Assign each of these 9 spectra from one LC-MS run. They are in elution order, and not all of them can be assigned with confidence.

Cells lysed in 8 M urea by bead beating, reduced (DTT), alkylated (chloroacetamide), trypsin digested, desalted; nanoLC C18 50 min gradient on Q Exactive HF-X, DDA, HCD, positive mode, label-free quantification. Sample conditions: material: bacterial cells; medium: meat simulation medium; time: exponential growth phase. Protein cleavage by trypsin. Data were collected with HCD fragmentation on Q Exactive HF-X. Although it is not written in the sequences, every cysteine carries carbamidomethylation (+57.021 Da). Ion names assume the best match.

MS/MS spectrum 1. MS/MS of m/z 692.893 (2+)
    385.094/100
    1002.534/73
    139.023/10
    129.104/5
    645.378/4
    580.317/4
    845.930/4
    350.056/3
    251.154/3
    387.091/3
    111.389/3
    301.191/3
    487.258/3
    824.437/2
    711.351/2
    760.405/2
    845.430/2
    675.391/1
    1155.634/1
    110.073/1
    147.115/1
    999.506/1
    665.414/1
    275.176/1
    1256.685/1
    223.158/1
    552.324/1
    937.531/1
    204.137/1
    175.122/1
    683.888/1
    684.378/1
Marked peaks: [(147.115, "y1 +K"), (204.137, "y2 +G"), (275.176, "y3 +A"), (487.258, "y5 +PD"), (711.351, "y7 +SH"), (824.437, "y8 +I"), (937.531, "y9 +I"), (1155.634, "y11 +FA"), (1256.685, "y12 +T"), (129.104, "y1-H2O"), (683.888, "parent-H2O(2+)"), (684.378, "parent-NH3(2+)"), (110.073, "imm H")]
Suggested sequence: KTFAIISHPDAGK
Confidence in the match: 90%
Could also be: none
Modified residues: none
Molecular formula: C63H101N17O18
Cleavages seen: 9 of 12
Measured neutral mass: 1383.771 Da

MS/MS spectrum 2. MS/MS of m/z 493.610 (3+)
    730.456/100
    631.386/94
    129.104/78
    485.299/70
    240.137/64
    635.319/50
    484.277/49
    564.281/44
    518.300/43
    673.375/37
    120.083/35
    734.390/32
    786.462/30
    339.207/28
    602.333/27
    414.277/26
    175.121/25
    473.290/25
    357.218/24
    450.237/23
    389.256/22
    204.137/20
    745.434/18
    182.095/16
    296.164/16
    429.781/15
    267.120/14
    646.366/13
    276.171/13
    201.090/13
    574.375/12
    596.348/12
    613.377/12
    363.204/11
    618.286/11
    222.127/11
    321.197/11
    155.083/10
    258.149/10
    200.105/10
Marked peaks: [(175.121, "y1 +R"), (276.171, "y2 +T"), (363.204, "y3 +S"), (450.237, "y4 +S"), (564.281, "y5 +N"), (635.319, "y6 +A"), (734.390, "y7 +V"), (646.366, "b5"), (745.434, "b6 +V"), (602.333, "b11(2+)"), (120.083, "imm F")]
Suggested sequence: LKEQFVVANSSTR
Confidence in the match: 99%
Could also be: none
Modified residues: none
Molecular formula: C64H107N19O21
Cleavages seen: 8 of 12
Measured neutral mass: 1477.808 Da

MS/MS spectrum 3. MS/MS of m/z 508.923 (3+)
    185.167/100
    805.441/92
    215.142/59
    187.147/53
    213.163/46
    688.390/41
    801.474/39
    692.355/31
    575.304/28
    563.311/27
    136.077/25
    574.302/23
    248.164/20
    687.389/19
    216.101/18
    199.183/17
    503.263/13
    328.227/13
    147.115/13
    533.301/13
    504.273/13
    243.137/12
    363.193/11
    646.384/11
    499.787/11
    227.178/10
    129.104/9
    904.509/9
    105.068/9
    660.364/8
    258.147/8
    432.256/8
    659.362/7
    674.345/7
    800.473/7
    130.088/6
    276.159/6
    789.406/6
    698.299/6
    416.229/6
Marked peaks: [(147.115, "y1 +K"), (276.159, "y2 +E"), (533.301, "y5 +TGV"), (646.384, "y6 +L"), (130.088, "y1-NH3"), (258.147, "y2-H2O"), (698.299, "b6-H2O"), (136.077, "imm Y")]
Suggested sequence: AHDYQTYLTGVEK
Confidence in the match: 90%
Could also be: none
Modified residues: none
Molecular formula: C68H101N17O23
Cleavages seen: 4 of 12
Measured neutral mass: 1523.747 Da

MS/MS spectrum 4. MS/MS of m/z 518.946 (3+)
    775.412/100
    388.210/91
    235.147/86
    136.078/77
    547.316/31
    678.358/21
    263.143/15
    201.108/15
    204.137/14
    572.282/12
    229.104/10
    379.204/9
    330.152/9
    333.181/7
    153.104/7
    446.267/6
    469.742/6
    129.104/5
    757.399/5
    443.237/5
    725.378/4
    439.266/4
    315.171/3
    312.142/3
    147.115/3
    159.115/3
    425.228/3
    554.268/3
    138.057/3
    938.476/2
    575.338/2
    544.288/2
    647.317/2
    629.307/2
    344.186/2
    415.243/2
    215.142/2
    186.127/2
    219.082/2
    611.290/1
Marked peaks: [(725.378, "y7"), (219.082, "b2 +AM[+15.9949]"), (611.290, "y6-NH3")]
Suggested sequence: AM[+15.9949]GLSLLQPSHASAR
Confidence in the match: 60%
Could also be: none
Measured neutral mass: 1553.816 Da

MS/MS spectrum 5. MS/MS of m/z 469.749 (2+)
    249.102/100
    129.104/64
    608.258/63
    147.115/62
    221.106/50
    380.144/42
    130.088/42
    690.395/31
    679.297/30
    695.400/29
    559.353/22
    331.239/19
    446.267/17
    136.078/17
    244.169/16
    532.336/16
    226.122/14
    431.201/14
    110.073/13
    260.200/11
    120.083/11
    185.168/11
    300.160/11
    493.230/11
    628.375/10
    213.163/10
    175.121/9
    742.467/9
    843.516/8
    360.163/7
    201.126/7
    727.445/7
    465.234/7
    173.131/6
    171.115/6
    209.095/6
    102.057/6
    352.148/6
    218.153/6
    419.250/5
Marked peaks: [(147.115, "y1 +K"), (260.200, "y2 +I"), (331.239, "y3 +A"), (446.267, "y4 +D"), (559.353, "y5 +L"), (690.395, "y6 +M"), (249.102, "b2 +[-17.0265]-QH"), (380.144, "b3 +M"), (493.230, "b4 +L"), (608.258, "b5 +D"), (679.297, "b6 +A"), (129.104, "y1-H2O"), (130.088, "y1-NH3"), (221.106, "a2"), (352.148, "a3"), (465.234, "a4"), (300.160, "LDA internal"), (360.163, "MLD internal"), (431.201, "MLDA internal"), (110.073, "imm H")]
Suggested sequence: [-17.0265]-QHMLDAIK
Confidence in the match: 99%
Could also be: none
Modified residues: cyclisation to pyroglutamate on the N-terminus
Molecular formula: C41H67N11O12S
Cleavages seen: 6 of 7
Measured neutral mass: 937.483 Da

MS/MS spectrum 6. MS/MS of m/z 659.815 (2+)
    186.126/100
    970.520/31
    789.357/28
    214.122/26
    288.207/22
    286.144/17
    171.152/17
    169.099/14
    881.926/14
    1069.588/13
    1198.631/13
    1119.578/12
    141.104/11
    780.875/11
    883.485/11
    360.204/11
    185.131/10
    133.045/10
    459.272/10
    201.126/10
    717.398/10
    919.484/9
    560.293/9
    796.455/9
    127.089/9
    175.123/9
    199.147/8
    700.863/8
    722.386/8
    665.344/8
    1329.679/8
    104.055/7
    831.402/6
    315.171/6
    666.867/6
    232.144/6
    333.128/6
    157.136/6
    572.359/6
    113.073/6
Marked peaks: [(789.357, "y6"), (286.144, "b3 +DLG"), (201.126, "a2"), (104.055, "imm M")]
Suggested sequence: DLGMLPCGYHR
Confidence in the match: 60%
Could also be: none
Measured neutral mass: 1317.615 Da

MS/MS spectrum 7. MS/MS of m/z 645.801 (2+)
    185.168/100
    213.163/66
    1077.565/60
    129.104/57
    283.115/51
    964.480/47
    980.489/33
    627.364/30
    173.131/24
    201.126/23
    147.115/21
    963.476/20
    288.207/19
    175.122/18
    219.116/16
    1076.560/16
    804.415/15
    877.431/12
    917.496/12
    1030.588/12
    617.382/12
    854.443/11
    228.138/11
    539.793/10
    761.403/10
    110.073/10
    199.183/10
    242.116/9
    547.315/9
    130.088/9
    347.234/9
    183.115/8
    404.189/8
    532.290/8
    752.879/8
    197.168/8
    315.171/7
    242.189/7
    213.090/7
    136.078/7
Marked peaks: [(147.115, "y1 +K"), (980.489, "y8"), (130.088, "y1-NH3"), (283.115, "a2"), (136.078, "imm Y")]
Suggested sequence: M[+15.9949]YPDVLMYDK
Confidence in the match: 45%
Could also be: MYPDVLM[+15.9949]YDK, probability 15%
The fragments leave the site open.
Measured neutral mass: 1289.587 Da

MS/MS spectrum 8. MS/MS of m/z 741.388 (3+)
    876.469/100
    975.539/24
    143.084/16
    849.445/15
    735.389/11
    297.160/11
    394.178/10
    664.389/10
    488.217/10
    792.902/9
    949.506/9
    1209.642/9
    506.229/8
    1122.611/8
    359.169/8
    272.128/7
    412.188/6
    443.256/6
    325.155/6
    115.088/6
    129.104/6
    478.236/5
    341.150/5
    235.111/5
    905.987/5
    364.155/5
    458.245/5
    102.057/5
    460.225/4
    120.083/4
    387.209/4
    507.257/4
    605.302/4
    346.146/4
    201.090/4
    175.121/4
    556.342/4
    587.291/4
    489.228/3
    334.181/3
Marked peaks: [(735.389, "y13(2+)"), (792.902, "y14(2+) +D"), (849.445, "y15(2+) +L"), (905.987, "y16(2+) +I"), (949.506, "y17(2+) +S"), (325.155, "b4"), (412.188, "b5 +S"), (129.104, "y1-H2O"), (394.178, "b5-H2O"), (297.160, "a4"), (341.150, "EPN internal"), (346.146, "EFS-H2O internal"), (364.155, "EFS internal"), (488.217, "PNEF internal"), (102.057, "imm E"), (120.083, "imm F")]
Suggested sequence: [-17.0265]-QGGVSILDVREPNEFSGGHIK
Confidence in the match: 90%
Could also be: none
Modified residues: cyclisation to pyroglutamate on the N-terminus
Molecular formula: C97H152N28O32
Cleavages seen: 5 of 20
Measured neutral mass: 2221.142 Da
Probably co-isolated: AAESFVPDNVLYR, charge 2, m/z 740.88; its peaks: b2 143.084, y1 175.121, b3 272.128, b5 506.229, b6 605.302, y5 664.389, y7 876.469, y8 975.539, y9 1122.611, y10 1209.642

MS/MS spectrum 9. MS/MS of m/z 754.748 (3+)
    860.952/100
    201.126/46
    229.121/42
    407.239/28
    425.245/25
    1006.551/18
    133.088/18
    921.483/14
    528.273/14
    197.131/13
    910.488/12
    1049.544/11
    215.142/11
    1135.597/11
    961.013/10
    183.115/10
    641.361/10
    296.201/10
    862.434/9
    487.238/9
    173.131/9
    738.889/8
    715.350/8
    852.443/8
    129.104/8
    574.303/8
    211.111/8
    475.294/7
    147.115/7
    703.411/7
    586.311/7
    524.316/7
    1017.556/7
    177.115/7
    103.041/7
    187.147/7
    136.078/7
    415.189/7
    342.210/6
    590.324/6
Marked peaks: [(147.115, "y1 +K"), (1006.551, "y8"), (1135.597, "y9 +E"), (738.889, "y12(2+) +NQV"), (860.952, "y14(2+) +PF"), (910.488, "y15(2+) +V"), (961.013, "y16(2+) +T"), (1017.556, "y17(2+) +I"), (229.121, "b2 +EV"), (342.210, "b3 +I"), (129.104, "y1-H2O"), (852.443, "y14-NH3(2+)"), (211.111, "b2-H2O"), (425.245, "b4-H2O"), (524.316, "b5-H2O"), (1049.544, "b18-H2O(2+)"), (201.126, "a2"), (187.147, "IT-CO internal"), (197.131, "VP internal"), (215.142, "IT internal"), (487.238, "PFNQ internal"), (586.311, "PFNQV internal"), (715.350, "PFNQVE internal")]
Suggested sequence: EVITVPFNQVEPFKQVMEK
Confidence in the match: 90%
Could also be: none
Modified residues: none
Molecular formula: C104H164N24O30S
Cleavages seen: 8 of 18
Measured neutral mass: 2261.222 Da